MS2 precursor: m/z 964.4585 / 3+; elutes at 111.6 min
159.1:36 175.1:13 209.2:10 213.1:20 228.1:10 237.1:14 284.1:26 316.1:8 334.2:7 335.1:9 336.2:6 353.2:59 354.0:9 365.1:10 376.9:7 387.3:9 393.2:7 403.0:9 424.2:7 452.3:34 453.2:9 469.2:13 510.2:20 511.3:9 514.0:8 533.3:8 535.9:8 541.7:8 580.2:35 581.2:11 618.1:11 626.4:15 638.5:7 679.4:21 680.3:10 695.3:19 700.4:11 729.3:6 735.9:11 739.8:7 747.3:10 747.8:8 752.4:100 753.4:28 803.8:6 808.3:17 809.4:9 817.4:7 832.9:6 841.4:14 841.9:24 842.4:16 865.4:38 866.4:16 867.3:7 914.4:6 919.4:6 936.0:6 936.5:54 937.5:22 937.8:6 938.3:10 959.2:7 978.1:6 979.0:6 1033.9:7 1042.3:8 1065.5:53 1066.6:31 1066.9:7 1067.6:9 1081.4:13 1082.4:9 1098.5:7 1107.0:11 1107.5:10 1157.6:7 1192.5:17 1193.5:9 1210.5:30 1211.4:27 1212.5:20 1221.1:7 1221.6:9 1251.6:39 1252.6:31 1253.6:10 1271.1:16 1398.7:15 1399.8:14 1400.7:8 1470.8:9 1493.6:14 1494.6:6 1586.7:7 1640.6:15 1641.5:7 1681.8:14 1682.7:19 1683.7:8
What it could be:
1. SQHVQVEEGSEPDAFWEALGGKTAYR (confidence 0.99)
Modifications: none
Formula: C127H187N35O43
Monoisotopic mass: 2890.3522 Da
Error: +0.5 ppm
Explained intensity: 66%
Backbone bonds with an ion: 18 of 25
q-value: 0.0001
From protein: Gelsolin (Gsn, P13020)
Species: Mus musculus
Precursor neutral mass: 2890.354 Da
What each peak is: y1 175.1 | y4 510.2 | y5 638.5 | y6 695.3 | y7 752.4 | y8 865.4 | y9 936.5 | y10 1065.5 | y10++ 533.3 | y11 1251.6 | y11++ 626.4 | y12 1398.7 | y15 1681.8 | y15++ 841.9 | y18++ 978.1 | y19++ 1042.3 | y20++ 1107.0 | y22++ 1221.1 | b3 353.2 | b4 452.3 | b5 580.2 | b6 679.4 | b10 1081.4 | b10++ 541.7 | b11 1210.5 | b14 1493.6 | b14++ 747.3 | b15 1640.6 | b16++ 914.4 | b3-H2O 335.1 | b11-H2O 1192.5 | b8++ or y9++ 469.2 | b7 or y22-H2O+++ 808.3 | imm W 159.1 | b3 isotope 354.0 | b4 isotope 453.2 | y4 isotope 511.3 | b5 isotope 581.2 | b6 isotope 680.3 | y7 isotope 753.4 | y8 isotope 866.4 | y10 isotope 1066.6 | b10 isotope 1082.4 | b11 isotope 1211.4 | y11 isotope 1252.6 | y12 isotope 1399.8 | b14 isotope 1494.6 | b15 isotope 1641.5

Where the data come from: The sample was taken from Mus musculus. Proteins were digested with trypsin. The fragment scans are low resolution (about ±0.5 m/z).